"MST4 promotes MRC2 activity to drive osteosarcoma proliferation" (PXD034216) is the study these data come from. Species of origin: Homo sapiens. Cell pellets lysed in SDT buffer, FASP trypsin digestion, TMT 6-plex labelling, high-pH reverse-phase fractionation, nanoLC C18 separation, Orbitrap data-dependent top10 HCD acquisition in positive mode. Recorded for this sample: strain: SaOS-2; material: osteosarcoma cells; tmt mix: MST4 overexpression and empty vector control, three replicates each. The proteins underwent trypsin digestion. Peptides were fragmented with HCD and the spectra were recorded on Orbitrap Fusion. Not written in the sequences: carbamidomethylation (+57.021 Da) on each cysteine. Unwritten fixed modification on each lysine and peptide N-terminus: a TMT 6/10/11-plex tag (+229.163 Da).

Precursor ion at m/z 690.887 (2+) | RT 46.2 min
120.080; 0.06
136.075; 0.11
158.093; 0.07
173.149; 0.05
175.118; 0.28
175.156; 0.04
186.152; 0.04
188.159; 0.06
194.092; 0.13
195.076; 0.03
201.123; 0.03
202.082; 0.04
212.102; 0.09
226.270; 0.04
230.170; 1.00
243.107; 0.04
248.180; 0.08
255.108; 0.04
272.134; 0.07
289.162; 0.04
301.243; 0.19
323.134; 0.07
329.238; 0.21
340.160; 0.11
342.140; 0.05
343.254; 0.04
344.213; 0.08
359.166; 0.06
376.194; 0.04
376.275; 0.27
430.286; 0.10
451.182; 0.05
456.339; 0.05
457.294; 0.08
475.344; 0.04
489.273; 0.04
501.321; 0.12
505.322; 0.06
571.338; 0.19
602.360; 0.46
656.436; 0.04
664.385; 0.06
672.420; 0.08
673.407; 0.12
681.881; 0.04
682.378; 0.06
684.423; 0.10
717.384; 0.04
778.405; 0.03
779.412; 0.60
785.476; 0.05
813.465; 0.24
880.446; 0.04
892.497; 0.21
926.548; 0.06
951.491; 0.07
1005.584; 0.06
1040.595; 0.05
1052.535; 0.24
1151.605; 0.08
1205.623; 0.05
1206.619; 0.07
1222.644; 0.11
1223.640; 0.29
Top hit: VTAYDLLSNR (0.99)
Theoretical neutral mass: 1379.7612 Da | Explained intensity: 58% | Species: Homo sapiens | Observed mass: 1379.759 Da
Fragment annotation: Y immonium = 136.075, y1-NH3 = 158.093, y1 = 175.118, LS internal = 201.123, SN internal = 202.082, tag ion = 230.170, y2-NH3 = 272.134, y2 = 289.162, a1 = 301.243, b1 = 329.238, y3-NH3 = 359.166, y3 = 376.194, b2 = 430.286, TAYD internal = 451.182, y4 = 489.273, b3 = 501.321, y5 = 602.360, b4 = 664.385, precursor-H2O^2 = 681.881, precursor-NH3^2 = 682.378, y6 = 717.384, b5 = 779.412, y7 = 880.446, b6 = 892.497, y8 = 951.491, b7 = 1005.584, y9 = 1052.535